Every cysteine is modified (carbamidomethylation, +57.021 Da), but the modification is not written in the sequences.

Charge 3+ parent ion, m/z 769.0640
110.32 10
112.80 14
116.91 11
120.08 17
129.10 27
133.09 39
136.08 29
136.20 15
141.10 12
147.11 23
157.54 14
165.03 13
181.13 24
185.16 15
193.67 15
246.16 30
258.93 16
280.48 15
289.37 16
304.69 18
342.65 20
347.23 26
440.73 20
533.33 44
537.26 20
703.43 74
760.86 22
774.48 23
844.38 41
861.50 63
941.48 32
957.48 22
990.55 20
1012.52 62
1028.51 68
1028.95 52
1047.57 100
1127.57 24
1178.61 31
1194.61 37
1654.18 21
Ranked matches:
* KPADM[Oxidation]EVGLAVMGESAGISVSIK - firm, 99%
Mods: oxidation on M5
Formula: C98H169N25O34S2
Theoretical neutral mass: 2304.1705 Da
Precursor mass error: -0.2 ppm
Matched intensity: 47%
Cleavages seen: 11 of 22
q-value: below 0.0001
Fragment annotation:
| m/z | ion |
|---|---|
| 147.11 | y1 |
| 347.23 | y3 |
| 533.33 | y5 |
| 703.43 | y7 |
| 774.48 | y8 |
| 861.50 | y9 |
| 990.55 | y10 |
| 1047.57 | y11 |
| 1178.61 | y12 |
| 844.38 | b8 |
| 1028.51 | b10 |
| 1127.57 | b11 |
| 129.10 | y1-H2O |

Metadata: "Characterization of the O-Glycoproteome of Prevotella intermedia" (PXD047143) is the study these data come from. This sample is of Prevotella intermedia ATCC 25611 = DSM 20706 origin. Sample conditions: strain: ATCC 25611. Digestion was done with trypsin. For these measurements the instrument was Orbitrap Fusion Lumos.